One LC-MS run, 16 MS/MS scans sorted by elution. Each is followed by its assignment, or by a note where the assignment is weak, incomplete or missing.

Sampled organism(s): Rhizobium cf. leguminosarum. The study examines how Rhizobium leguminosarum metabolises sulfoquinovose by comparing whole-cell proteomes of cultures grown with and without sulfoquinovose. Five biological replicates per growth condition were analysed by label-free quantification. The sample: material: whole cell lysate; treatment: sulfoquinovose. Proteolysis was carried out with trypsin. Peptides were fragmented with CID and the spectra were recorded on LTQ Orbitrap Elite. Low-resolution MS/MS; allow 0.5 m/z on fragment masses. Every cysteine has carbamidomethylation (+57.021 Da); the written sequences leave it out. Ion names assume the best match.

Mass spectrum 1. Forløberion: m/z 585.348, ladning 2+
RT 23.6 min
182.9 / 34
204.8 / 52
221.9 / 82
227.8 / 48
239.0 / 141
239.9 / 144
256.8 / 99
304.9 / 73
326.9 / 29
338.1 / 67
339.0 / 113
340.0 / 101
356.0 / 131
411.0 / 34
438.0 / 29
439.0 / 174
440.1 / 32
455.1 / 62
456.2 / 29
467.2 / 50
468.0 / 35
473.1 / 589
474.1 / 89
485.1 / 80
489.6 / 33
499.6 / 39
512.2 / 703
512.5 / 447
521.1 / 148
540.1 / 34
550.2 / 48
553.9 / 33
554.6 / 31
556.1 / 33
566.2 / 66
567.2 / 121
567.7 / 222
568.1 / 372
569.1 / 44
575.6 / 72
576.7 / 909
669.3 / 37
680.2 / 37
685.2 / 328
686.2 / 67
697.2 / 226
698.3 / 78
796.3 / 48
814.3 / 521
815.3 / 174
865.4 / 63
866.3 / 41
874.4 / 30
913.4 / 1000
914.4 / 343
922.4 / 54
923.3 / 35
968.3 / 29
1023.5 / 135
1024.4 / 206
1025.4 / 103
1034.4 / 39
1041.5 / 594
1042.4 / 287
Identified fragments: nothing assigned
Likeliest peptide: unassigned

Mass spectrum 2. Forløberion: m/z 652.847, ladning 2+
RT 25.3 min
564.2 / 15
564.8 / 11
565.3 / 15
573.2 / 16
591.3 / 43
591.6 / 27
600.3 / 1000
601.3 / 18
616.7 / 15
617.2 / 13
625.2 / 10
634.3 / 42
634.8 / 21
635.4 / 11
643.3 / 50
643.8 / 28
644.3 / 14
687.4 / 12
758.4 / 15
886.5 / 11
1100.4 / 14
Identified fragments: nothing assigned
Likeliest peptide: not identified

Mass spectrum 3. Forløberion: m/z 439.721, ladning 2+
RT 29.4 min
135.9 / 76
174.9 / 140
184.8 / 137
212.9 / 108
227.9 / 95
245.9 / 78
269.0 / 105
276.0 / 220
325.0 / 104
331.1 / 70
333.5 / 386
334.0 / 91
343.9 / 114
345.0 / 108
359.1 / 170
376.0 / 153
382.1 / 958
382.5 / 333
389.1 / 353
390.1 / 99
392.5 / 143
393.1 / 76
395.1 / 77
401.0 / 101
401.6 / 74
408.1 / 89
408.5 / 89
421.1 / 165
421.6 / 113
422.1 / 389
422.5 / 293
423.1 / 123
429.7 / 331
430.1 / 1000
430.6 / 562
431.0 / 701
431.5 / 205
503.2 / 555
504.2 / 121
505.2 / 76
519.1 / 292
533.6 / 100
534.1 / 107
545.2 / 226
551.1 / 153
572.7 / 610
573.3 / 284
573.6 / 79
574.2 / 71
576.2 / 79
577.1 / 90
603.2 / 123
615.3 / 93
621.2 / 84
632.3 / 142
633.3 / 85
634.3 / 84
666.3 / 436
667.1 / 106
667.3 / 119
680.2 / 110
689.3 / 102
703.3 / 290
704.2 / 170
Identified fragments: 174.9 -> y1 +R; 276.0 -> y2 +T; 389.1 -> y3 +L; 503.2 -> y4 +N; 666.3 -> y5 +Y; 333.5 -> y5(2+); 382.1 -> y6(2+) +P; 212.9 -> b2 +DP; 376.0 -> b3 +Y; 603.2 -> b5 +NL; 430.6 -> prec-H2O(2+); 135.9 -> imm(Y); 390.1 -> y3 13C; 504.2 -> y4 13C; 667.1 -> y5 13C
Likeliest peptide: DPYNLTR
ID confidence: highly likely, 90%

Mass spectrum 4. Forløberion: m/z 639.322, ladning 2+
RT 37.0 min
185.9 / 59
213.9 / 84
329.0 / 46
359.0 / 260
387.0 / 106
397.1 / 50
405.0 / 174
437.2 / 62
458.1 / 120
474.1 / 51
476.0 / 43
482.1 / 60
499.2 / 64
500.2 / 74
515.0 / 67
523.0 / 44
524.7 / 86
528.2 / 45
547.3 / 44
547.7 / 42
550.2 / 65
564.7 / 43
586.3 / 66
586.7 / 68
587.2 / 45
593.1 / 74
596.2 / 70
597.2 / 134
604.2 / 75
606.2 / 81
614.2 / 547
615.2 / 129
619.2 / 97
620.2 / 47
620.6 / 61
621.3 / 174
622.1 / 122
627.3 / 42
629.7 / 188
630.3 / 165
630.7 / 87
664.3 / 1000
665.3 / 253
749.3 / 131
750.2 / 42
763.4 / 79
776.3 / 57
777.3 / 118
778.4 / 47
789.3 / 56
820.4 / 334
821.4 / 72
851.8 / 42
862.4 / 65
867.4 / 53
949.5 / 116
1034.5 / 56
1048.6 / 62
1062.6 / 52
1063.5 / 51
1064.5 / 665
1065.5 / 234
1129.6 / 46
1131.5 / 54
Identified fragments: 664.3 -> y6; 763.4 -> y7 +V; 820.4 -> y8 +G; 949.5 -> y9 +E; 1064.5 -> y10 +D; 329.0 -> b3 +NVD; 458.1 -> b4 +E; 515.0 -> b5 +G; 614.2 -> b6 +V; 1131.5 -> b11; 550.2 -> y5-NH3; 596.2 -> b6-H2O; 597.2 -> b6-NH3; 630.3 -> prec-H2O(2+); 615.2 -> b6 13C; 665.3 -> y6 13C; 821.4 -> y8 13C; 1065.5 -> y10 13C
Likeliest peptide: NVDEGVPSYAVK
ID confidence: highly likely, 95%

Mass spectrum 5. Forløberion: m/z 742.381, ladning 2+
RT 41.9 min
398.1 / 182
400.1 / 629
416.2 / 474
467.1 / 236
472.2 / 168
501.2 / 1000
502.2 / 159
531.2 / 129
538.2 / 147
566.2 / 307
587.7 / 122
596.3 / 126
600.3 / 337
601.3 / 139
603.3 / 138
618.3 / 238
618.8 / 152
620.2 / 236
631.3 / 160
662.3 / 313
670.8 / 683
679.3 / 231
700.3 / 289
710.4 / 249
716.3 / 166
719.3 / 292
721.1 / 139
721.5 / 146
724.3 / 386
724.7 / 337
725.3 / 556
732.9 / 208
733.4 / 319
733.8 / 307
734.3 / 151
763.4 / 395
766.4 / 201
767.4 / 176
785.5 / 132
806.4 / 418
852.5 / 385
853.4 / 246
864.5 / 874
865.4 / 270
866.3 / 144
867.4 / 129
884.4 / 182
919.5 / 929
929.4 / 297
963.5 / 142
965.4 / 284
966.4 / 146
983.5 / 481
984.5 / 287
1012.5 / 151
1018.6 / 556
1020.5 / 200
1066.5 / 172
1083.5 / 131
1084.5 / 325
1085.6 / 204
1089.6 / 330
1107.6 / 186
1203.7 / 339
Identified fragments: nothing assigned
Likeliest peptide: unknown

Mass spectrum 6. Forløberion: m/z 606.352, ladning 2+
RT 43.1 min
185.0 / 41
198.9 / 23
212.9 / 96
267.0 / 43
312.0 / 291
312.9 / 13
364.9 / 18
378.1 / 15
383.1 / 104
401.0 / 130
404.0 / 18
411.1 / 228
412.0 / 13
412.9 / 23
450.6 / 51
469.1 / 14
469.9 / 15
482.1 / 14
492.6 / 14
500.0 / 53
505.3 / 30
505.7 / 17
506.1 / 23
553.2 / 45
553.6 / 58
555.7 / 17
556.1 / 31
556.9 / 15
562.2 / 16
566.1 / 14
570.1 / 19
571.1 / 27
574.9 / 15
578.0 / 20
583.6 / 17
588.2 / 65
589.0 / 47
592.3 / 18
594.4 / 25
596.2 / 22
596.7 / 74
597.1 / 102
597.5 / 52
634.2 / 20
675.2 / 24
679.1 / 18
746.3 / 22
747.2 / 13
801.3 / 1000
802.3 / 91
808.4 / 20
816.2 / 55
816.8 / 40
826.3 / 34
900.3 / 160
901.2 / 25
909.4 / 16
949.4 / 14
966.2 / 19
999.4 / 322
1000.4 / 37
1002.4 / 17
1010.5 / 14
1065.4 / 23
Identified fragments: 801.3 -> y8; 401.0 -> y8(2+); 900.3 -> y9 +V; 450.6 -> y9(2+); 999.4 -> y10 +V; 500.0 -> y10(2+); 212.9 -> b2 +VI; 312.0 -> b3 +V; 411.1 -> b4 +V; 808.4 -> b8; 1065.4 -> b11 +SGI; 571.1 -> y6-H2O; 185.0 -> a2; 383.1 -> a4; 597.1 -> prec-H2O(2+); 412.0 -> b4 13C; 802.3 -> y8 13C; 901.2 -> y9 13C; 1000.4 -> y10 13C
Likeliest peptide: VIVVPDGQSGIK
ID confidence: highly likely, 95%

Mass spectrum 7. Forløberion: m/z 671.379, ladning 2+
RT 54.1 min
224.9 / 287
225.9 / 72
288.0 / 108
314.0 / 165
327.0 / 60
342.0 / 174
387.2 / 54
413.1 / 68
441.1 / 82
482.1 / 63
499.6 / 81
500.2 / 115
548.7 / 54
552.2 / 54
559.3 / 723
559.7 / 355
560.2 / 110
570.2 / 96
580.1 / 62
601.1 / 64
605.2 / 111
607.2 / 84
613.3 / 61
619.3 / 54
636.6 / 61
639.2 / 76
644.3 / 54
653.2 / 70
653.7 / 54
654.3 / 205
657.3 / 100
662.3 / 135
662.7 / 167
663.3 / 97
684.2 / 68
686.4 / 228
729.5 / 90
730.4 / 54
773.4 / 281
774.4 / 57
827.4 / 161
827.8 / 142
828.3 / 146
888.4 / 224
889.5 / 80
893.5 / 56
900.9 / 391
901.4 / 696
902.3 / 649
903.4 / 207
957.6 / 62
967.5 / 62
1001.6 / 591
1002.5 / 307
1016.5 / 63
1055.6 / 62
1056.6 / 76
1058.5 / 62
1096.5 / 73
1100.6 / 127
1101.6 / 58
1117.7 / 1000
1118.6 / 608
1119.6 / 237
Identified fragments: nothing assigned
Likeliest peptide: none found

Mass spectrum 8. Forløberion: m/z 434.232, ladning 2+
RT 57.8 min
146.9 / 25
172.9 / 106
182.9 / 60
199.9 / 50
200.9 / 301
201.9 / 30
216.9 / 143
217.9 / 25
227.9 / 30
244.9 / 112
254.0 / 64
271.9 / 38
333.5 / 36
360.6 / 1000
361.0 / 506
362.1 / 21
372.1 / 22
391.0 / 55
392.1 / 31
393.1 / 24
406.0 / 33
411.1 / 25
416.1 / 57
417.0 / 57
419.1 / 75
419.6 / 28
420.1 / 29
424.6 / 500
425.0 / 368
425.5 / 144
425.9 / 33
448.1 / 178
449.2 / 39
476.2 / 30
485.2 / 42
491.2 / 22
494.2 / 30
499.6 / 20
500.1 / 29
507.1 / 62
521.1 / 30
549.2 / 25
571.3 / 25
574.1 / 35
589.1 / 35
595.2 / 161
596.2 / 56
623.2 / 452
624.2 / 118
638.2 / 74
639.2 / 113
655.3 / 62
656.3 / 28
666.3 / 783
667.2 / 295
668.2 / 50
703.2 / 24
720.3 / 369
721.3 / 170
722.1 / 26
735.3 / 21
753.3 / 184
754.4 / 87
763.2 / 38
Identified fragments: nothing assigned
Likeliest peptide: no confident match

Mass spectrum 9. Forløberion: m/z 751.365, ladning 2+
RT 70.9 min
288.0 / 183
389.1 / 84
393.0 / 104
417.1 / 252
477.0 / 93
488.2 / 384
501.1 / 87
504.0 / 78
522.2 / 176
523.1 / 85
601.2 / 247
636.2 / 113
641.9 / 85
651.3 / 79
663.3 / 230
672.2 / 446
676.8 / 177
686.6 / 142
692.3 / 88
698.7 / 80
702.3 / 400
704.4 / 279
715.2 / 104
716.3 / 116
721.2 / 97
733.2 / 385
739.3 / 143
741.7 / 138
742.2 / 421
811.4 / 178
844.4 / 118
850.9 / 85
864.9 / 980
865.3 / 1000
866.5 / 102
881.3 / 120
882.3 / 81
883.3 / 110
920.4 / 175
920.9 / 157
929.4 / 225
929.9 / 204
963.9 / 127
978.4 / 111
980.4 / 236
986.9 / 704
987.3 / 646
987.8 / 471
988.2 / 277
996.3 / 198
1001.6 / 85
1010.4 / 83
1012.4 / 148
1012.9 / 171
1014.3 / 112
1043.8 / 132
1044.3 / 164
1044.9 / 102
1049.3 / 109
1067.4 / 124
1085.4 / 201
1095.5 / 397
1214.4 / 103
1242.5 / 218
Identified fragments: 288.0 -> y2 +IR; 417.1 -> y3 +E; 488.2 -> y4 +A; 601.2 -> y5 +L; 702.3 -> y6 +T; 865.3 -> y7 +Y; 980.4 -> y8 +D; 1095.5 -> y9 +D; 1242.5 -> y10 +F; 672.2 -> y11(2+) +T; 522.2 -> b5; 1014.3 -> b9; 1085.4 -> b10 +A; 1214.4 -> b11 +E; 389.1 -> b4-H2O; 504.0 -> b5-H2O; 883.3 -> b8-H2O; 996.3 -> b9-H2O; 1067.4 -> b10-H2O; 742.2 -> prec-H2O(2+)
Likeliest peptide: SATFDDYTLAEIR
ID confidence: almost certain, 99%

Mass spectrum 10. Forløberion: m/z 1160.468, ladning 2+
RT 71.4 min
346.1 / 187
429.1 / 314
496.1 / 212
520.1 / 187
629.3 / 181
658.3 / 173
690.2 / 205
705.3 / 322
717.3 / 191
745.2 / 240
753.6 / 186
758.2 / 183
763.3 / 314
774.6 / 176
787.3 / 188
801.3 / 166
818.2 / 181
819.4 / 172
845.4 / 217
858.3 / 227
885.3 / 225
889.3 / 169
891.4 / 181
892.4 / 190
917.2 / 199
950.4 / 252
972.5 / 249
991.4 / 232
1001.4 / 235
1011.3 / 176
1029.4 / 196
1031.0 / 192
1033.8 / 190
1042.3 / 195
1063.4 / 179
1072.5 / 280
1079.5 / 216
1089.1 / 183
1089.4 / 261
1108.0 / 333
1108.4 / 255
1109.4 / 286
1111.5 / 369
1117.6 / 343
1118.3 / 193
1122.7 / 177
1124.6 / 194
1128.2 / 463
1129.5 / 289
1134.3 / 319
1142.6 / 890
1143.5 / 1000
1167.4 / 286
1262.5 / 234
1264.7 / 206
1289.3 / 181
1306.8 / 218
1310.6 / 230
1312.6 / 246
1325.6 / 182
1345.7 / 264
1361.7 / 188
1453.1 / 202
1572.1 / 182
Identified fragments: nothing assigned
Likeliest peptide: no confident match

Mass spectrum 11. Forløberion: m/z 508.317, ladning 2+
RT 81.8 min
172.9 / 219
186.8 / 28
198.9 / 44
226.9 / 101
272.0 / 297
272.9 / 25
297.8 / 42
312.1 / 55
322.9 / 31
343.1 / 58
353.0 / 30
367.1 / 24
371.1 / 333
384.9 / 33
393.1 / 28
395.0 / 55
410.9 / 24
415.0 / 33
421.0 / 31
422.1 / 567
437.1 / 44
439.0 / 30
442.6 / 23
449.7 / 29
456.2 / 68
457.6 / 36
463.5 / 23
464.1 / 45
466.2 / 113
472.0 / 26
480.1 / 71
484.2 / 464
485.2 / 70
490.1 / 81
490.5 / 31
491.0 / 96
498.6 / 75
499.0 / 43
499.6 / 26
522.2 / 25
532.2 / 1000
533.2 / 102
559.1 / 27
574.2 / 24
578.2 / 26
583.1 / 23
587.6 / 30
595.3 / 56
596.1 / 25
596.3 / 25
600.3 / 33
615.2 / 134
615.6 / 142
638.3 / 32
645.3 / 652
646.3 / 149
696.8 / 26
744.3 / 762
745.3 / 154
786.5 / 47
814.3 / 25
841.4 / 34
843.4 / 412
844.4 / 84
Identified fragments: 532.2 -> y4; 645.3 -> y5 +L; 744.3 -> y6 +V; 843.4 -> y7 +V; 422.1 -> y7(2+); 172.9 -> b2 +TA; 272.0 -> b3 +V; 371.1 -> b4 +V; 484.2 -> b5 +L; 841.4 -> b8 +PFL; 353.0 -> b4-H2O; 466.2 -> b5-H2O; 343.1 -> a4; 456.2 -> a5; 485.2 -> b5 13C; 533.2 -> y4 13C; 646.3 -> y5 13C; 745.3 -> y6 13C; 844.4 -> y7 13C
Likeliest peptide: TAVVLPFLR
ID confidence: highly likely, 90%

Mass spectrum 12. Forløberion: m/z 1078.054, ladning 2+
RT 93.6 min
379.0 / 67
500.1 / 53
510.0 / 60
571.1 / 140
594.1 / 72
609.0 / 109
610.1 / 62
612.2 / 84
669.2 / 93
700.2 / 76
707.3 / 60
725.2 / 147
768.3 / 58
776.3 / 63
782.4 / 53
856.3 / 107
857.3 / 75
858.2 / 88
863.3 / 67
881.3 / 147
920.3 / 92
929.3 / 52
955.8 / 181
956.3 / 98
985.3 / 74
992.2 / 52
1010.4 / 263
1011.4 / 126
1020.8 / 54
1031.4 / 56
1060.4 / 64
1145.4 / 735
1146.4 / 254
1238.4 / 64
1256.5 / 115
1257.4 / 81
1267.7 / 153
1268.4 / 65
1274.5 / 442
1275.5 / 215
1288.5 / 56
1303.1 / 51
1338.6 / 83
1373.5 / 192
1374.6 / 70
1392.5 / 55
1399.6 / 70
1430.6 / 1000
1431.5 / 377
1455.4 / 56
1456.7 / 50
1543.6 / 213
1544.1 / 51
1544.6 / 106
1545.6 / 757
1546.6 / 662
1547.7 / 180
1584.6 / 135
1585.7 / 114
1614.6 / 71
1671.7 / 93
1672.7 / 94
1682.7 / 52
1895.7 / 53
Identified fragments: 571.1 -> y5; 700.2 -> y6 +E; 920.3 -> y8 +GY; 1145.4 -> y10 +PQ; 1274.5 -> y11 +E; 1373.5 -> y12 +V; 1430.6 -> y13 +G; 1543.6 -> y14 +I; 1614.6 -> y15 +A; 1671.7 -> y16 +G; 929.3 -> y17(2+) +W; 612.2 -> b6; 725.2 -> b7 +I; 782.4 -> b8 +G; 881.3 -> b9 +V; 1010.4 -> b10 +E; 1584.6 -> b15; 1895.7 -> b18 +PDV; 1031.4 -> y9-NH3; 1256.5 -> y11-H2O; 594.1 -> b6-H2O; 707.3 -> b7-H2O; 992.2 -> b10-H2O; 1011.4 -> b10 13C; 1146.4 -> y10 13C; 1374.6 -> y12 13C; 1431.5 -> y13 13C; 1585.7 -> b15 13C; 1672.7 -> y16 13C
Likeliest peptide: PLSWGAIGVEPQGYEPDVLK
ID confidence: highly likely, 90%

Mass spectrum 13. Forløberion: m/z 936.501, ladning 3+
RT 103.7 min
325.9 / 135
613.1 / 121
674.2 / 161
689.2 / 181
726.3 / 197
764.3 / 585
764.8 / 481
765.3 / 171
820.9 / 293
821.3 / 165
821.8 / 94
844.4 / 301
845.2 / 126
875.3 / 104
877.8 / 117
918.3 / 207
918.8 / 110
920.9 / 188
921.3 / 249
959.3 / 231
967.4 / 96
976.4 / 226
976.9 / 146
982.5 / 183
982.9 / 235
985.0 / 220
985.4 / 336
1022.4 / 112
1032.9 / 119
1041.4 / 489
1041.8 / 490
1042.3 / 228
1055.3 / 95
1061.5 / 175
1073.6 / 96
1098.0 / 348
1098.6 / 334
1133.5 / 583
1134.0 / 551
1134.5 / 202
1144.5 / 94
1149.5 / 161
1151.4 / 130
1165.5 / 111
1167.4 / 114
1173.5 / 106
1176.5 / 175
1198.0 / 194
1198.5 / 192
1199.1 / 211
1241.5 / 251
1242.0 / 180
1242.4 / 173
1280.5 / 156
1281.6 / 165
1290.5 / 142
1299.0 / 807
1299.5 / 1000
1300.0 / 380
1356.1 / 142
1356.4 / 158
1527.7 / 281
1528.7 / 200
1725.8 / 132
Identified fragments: nothing assigned
Likeliest peptide: none found

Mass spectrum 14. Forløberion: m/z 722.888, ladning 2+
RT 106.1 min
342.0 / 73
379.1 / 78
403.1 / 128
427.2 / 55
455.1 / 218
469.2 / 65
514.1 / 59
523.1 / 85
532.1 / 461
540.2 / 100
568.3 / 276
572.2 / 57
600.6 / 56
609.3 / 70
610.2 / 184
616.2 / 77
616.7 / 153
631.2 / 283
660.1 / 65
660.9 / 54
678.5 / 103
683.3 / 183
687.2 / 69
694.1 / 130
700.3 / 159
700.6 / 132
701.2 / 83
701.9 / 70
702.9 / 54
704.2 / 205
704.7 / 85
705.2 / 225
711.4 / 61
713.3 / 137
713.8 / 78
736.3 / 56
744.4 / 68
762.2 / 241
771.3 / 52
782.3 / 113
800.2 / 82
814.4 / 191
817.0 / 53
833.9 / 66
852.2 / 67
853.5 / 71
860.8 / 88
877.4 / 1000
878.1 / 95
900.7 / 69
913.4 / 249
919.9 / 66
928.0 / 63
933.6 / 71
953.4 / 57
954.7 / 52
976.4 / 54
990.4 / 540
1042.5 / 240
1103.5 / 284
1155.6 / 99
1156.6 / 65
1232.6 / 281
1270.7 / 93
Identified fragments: 403.1 -> y3 +LDR; 532.1 -> y4 +E; 631.2 -> y5 +V; 762.2 -> y6 +M; 877.4 -> y7 +D; 990.4 -> y8 +L; 1103.5 -> y9 +L; 1232.6 -> y10 +E; 616.7 -> y10(2+); 342.0 -> b3 +VLE; 455.1 -> b4 +L; 568.3 -> b5 +L; 683.3 -> b6 +D; 814.4 -> b7 +M; 913.4 -> b8 +V; 1042.5 -> b9 +E; 1155.6 -> b10 +L; 1270.7 -> b11 +D; 514.1 -> y4-H2O; 744.4 -> y6-H2O; 427.2 -> a4; 713.8 -> prec-H2O(2+); 1156.6 -> b10 13C
Likeliest peptide: VLELLDMVELDR
ID confidence: about even, 50%
Also possible: IVELLDMVELDR - about even, 50%

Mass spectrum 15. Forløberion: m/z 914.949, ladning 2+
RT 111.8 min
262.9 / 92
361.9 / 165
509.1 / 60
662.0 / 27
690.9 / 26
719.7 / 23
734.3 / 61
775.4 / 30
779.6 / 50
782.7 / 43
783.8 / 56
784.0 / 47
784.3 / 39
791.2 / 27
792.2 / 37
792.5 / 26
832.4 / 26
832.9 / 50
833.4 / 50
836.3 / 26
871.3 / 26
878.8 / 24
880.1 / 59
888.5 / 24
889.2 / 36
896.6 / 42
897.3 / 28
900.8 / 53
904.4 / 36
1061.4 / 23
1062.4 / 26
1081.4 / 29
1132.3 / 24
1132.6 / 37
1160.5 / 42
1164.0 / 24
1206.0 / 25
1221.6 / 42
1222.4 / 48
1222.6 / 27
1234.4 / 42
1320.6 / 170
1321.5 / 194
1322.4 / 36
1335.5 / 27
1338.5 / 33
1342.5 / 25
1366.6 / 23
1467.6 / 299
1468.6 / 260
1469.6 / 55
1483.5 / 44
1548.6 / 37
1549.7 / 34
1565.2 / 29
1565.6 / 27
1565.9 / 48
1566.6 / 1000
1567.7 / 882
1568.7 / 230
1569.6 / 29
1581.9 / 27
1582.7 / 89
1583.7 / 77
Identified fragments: nothing assigned
Likeliest peptide: no peptide assigned

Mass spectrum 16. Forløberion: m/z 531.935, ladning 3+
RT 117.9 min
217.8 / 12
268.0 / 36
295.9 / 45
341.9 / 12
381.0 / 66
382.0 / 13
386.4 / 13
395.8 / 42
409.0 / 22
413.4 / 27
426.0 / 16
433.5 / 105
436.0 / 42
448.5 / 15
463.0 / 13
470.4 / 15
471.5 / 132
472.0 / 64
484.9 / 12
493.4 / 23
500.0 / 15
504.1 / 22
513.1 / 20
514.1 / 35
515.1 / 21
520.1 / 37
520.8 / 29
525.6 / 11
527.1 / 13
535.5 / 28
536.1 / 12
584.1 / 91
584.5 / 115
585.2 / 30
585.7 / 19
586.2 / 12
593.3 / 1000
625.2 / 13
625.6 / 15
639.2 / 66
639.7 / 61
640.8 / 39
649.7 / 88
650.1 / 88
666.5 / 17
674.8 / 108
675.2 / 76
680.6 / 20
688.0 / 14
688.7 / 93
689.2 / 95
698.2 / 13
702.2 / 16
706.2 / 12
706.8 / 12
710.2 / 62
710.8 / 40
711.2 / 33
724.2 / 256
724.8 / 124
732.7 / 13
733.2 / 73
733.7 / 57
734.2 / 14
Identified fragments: nothing assigned
Likeliest peptide: no confident match